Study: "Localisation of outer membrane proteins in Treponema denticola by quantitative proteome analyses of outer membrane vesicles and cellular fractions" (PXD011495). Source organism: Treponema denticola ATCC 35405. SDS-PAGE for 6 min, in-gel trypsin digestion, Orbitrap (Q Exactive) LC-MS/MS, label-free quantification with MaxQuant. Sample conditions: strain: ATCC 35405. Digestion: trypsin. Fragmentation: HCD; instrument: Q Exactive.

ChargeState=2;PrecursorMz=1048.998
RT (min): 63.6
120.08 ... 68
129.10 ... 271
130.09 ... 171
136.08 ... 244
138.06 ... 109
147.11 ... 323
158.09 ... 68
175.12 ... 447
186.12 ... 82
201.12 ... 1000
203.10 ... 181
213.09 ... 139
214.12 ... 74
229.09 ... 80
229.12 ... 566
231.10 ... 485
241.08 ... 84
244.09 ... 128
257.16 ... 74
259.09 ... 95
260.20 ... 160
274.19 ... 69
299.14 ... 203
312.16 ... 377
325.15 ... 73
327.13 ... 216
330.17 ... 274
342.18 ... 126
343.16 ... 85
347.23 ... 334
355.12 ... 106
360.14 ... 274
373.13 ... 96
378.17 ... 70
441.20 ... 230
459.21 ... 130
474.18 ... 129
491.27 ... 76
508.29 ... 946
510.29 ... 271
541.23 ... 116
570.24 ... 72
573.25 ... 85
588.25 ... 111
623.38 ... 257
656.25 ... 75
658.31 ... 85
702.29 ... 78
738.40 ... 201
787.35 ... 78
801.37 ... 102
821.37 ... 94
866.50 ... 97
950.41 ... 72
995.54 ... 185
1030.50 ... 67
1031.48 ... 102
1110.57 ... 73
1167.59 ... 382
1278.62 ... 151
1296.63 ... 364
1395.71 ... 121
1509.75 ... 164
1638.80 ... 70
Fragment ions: 147.11 -> y1, 260.20 -> y2, 347.23 -> y3, 510.29 -> y4, 623.38 -> y5, 738.40 -> y6, 866.50 -> y7, 995.54 -> y8, 1110.57 -> y9, 1167.59 -> y10, 1296.63 -> y11, 1395.71 -> y12, 1509.75 -> y13, 1638.80 -> y14, 229.12 -> b2, 330.17 -> b3, 459.21 -> b4, 702.29 -> b6, 801.37 -> b7, 129.10 -> y1-H2O, 130.09 -> y1-NH3, 1278.62 -> y11-H2O, 312.16 -> b3-H2O, 441.20 -> b4-H2O, 570.24 -> b5-H2O, 201.12 -> a2, 186.12 -> internal NV-CO, 203.10 -> internal TE-CO, 213.09 -> internal TE-H2O, 214.12 -> internal NV, 231.10 -> internal TE, 241.08 -> internal EE-H2O, 244.09 -> internal EN, 259.09 -> internal EE, 325.15 -> internal ENV-H2O, 343.16 -> internal ENV, 355.12 -> internal EEN-H2O, 360.14 -> internal TEE, 373.13 -> internal EEN, 474.18 -> internal TEEN, 136.08 -> imm. Y
Sequence: DITEENVEGDEKDLYSLK
Match probability: 99%
Alternatives: none in contention
Chemical formula: C89H141N21O37
Calculated monoisotopic mass: 2095.9797 Da
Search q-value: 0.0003
Protein: Na+/H+ antiporter family protein (TDE_0755, Q73PP2)
Precursor neutral mass: 2095.981 Da